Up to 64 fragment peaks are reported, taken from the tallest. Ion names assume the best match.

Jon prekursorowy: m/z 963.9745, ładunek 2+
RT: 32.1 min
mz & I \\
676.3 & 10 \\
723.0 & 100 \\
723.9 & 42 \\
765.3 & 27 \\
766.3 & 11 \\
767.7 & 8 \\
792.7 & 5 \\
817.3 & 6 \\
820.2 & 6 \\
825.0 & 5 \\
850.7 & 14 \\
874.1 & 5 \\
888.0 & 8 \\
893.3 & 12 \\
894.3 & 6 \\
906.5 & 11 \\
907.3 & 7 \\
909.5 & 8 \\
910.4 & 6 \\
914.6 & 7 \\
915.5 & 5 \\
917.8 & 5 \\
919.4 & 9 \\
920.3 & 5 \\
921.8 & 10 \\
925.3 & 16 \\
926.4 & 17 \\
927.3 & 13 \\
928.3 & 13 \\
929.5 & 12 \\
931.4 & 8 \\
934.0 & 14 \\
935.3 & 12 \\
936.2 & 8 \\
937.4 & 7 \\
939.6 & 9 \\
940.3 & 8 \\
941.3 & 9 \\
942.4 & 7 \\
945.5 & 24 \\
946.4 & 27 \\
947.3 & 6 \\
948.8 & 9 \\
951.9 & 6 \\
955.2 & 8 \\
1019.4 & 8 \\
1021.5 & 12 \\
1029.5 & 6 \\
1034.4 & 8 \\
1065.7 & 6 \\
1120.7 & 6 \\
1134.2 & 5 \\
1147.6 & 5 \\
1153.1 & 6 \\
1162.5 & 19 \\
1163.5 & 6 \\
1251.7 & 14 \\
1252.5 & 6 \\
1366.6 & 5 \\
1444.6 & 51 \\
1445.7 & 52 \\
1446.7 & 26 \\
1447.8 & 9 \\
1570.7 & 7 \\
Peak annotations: 765.3 -> y6, 893.3 -> y7 +K, 1021.5 -> y8 +Q, 1120.7 -> y9 +V, 1251.7 -> y10 +M, 1366.6 -> y11 +D, 1570.7 -> y13 +GF, 850.7 -> y14++ +E, 676.3 -> b6, 906.5 -> b8 +MV, 1034.4 -> b9 +Q, 1162.5 -> b10 +K, 955.2 -> precursor-H2O++, 766.3 -> y6 isotope, 894.3 -> y7 isotope, 1163.5 -> b10 isotope, 1252.5 -> y10 isotope
Rank 1: KVEGFDMVQKPSNYER
Confidence in the match: 90%
Not ruled out: -
Modifications: none
Molecular formula: C84H131N23O27S
Intensity explained: 22%
Cleavages seen: 8 of 15
Source protein: Perilipin-2 (Plin2, P43883)
Residues: 202-217
Taxon: Mus musculus
Neutral mass: 1925.934 Da
Order not fixed by the main ion series: K1-V2, G4-F5, P11-R16

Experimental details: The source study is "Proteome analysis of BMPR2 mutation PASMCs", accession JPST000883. Sample source (organism): Mus musculus. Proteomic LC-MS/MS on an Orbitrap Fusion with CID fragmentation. Sample conditions: material: pulmonary artery smooth muscle cells; genotype: BMPR2 mutant, PERK conditional knockout; treatment: hypoxia. Peptides were produced with trypsin as the protease. Measurements were performed with Orbitrap Fusion ETD as the instrument. The fragment scans are low resolution (about ±0.5 m/z).